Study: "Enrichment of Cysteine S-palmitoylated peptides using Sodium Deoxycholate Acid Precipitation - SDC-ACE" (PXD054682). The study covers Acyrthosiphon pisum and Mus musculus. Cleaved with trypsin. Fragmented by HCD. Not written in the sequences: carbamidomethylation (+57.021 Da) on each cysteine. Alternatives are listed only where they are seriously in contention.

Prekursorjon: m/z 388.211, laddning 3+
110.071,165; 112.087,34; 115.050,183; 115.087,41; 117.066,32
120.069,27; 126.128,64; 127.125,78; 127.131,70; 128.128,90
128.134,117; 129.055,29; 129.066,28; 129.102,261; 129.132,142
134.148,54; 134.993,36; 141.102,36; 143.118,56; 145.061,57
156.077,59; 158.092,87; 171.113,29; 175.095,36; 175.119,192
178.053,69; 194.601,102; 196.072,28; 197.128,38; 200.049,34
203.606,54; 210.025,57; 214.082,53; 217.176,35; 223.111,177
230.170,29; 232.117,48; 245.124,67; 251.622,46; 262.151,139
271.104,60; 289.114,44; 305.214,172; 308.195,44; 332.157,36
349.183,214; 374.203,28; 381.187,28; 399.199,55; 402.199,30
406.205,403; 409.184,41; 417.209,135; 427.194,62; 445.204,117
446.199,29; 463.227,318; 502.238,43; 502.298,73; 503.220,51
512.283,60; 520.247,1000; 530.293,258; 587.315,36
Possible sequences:
1. IKGSSGLGGGSSR, probability 98%
PTMs: none | Elemental formula: C46H83N17O18 | Intensity explained: 62% | Bond coverage: 7 of 12 | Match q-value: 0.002 | Precursor neutral mass: 1161.611 Da | Peptide ends: one end was not made by the enzyme | Stretches of unproven order: I1-G6
What each peak is: 112.09 (immonium R-17); 115.05 (internal-GG); 117.07 (internal-GS-28); 141.10 (b(3)-18^2); 143.12 (internal-GL-28); 145.06 (internal-GS); 158.09 (y(1)-17); 171.11 (internal-GL); 175.10 (y(3)^2); 175.12 (y(1)); 194.60 (y(4)-18^2); 203.61 (y(4)^2); 223.11 (y(5)-18^2); 232.12 (y(5)^2); 245.12 (y(2)-17); 251.62 (y(6)-18^2); 262.15 (y(2)); 289.11 (internal-GSSG); 332.16 (y(3)-17); 349.18 (y(3)); 406.21 (y(4)); 446.20 (y(5)-17); 463.23 (y(5)); 502.24 (y(6)-18); 502.30 (a(6)); 503.22 (y(6)-17); 512.28 (b(6)-18); 520.25 (y(6)); 530.29 (b(6))